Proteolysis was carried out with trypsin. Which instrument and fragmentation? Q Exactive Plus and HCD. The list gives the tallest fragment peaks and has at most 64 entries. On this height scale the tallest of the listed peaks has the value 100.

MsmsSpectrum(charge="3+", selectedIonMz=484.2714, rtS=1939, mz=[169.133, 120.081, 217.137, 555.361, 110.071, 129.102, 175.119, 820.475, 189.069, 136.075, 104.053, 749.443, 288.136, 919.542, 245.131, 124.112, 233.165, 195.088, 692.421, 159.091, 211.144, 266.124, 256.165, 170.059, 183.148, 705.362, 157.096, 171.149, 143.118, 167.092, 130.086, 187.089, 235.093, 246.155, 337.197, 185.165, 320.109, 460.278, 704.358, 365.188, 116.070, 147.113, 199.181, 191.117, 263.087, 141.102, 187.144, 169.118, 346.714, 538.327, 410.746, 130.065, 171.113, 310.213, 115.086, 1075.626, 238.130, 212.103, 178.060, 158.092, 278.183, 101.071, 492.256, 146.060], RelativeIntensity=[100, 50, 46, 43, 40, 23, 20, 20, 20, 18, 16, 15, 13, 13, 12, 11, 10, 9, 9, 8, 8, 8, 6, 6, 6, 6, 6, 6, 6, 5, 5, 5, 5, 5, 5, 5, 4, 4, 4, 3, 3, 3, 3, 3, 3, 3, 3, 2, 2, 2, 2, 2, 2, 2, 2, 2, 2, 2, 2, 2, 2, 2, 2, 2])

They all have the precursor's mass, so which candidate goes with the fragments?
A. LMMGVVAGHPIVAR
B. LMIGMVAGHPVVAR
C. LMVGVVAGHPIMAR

Option A. Matched b and y ions by option: 14 for A, 3 for B and 3 for C.

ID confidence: 99%
Ions assigned:
- imm. M, 104.053
- imm. H, 110.071
- y1-NH3, 158.092
- y1, 175.119
- a2, 217.137
- b2, 245.131
- y2, 246.155
- int(GVV), 256.165
- int(AGH), 266.124
- y5²⁺, 278.183
- int(MGV), 288.136
- int(PIV), 310.213
- int(MMG), 320.109
- y6²⁺, 346.714
- y8²⁺, 410.746
- y9²⁺, 460.278
- y11²⁺, 538.327
- y5, 555.361
- y6, 692.421
- y7, 749.443
- y8, 820.475
- y9, 919.542
- y11, 1075.626